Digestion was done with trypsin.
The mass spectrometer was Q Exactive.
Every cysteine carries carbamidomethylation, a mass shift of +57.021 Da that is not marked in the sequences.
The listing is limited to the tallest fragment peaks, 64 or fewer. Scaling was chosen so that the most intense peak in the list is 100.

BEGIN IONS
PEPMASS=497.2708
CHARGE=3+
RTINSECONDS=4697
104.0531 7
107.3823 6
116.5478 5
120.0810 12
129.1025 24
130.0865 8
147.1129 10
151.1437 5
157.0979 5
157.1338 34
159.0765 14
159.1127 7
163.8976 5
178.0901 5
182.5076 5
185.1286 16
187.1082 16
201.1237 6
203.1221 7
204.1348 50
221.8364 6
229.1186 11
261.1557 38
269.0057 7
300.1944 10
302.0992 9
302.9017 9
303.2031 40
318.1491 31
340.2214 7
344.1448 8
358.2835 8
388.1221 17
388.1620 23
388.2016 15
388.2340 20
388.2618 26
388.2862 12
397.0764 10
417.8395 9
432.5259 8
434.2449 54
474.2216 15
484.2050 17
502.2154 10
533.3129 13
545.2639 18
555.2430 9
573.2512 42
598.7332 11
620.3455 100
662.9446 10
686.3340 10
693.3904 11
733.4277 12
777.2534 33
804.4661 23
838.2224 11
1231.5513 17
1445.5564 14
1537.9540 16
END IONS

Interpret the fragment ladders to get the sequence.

Charge 3+ and m/z 497.2708 put the neutral mass of the precursor at 1488.791 Da.

y ions, from the C-terminus, starting at water plus a proton (19.018):
y1 147.1129: +128.0951 = K
y2 204.1348: +57.0219 = G
y3 303.2031: +99.0683 = V
y4 434.2449: +131.0418 = M
y5 533.3129: +99.0680 = V
y6 620.3455: +87.0326 = S
y7 733.4277: +113.0822 = L/I
y8 804.4661: +71.0384 = A
End of the y ladder to MH+: 685.33 = a gap that this step does not resolve

b series from the N-terminal end, starting value H+ (1.007):
b2 159.0765: +158.0692 = possibly A + S, or G + T (order not shown)
b ion 502.2154: +343.1389 = a gap that this step does not resolve
b ion 573.2512: +71.0358 = A
b ion 686.3340: +113.0828 = L/I

These singly charged ions give only part of the sequence: [158.0692][343.1389]ALALSVMVGK. L = Leu or Ile.

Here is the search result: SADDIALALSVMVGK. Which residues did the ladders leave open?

158.0692 Da is SA, whose residues add up to 158.069.
343.1389 Da is DDI, whose residues add up to 343.138.
Total: 1488.786 Da calculated, 1488.791 Da from the precursor.

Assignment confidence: near certain
What each peak is:
- immonium M, 104.0531
- y1-H2O, 129.1025
- y1-NH3, 130.0865
- y1, 147.1129
- internal VG, 157.0979
- internal IA-CO, 157.1338
- b2, 159.0765
- internal IA, 185.1286
- y2-NH3, 187.1082
- internal LS, 201.1237
- y2, 204.1348
- internal DI, 229.1186
- internal LSV, 300.1944
- internal ADD, 302.0992
- y3, 303.2031
- internal SVM, 318.1491
- internal DDI, 344.1448
- y4, 434.2449
- a5, 474.2216
- b5-H2O, 484.2050
- b5, 502.2154
- y5, 533.3129
- b6-H2O, 555.2430
- b6, 573.2512
- y6, 620.3455
- b7, 686.3340
- y7, 733.4277
- y8, 804.4661